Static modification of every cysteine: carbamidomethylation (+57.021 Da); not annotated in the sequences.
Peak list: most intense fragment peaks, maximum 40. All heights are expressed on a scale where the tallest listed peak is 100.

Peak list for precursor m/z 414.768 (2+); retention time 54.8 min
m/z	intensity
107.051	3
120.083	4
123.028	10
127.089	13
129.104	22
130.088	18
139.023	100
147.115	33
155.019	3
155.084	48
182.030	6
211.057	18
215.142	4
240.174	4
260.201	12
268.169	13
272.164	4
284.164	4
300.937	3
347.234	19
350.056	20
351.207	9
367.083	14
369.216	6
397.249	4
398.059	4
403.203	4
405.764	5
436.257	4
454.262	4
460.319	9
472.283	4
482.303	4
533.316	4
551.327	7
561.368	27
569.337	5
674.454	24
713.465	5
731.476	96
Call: PGLTLSLK
How sure: 0.99
Mods: none; Monoisotopic mass: 827.5117 Da; Share of listed intensity explained: 64%; Cleavages seen: 7 of 7
Assigned peaks:
y1	147.115
y2	260.201
y3	347.234
y4	460.319
y5	561.368
y6	674.454
y7	731.476
b2	155.084
b3	268.169
b4	369.216
b5	482.303
b6	569.337
y1-H2O	129.104
y1-NH3	130.088
y7-H2O	713.465
b4-H2O	351.207
b6-H2O	551.327
a2	127.089
a3	240.174
p-H2O^2	405.764
internal LT	215.142
internal GLT	272.164

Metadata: Conditions of this sample: material: bacterial cells; medium: meat simulation medium; time: exponential growth phase. Proteins were proteolysed with trypsin. Instrument used: Q Exactive HF-X. Fragmentation used: HCD.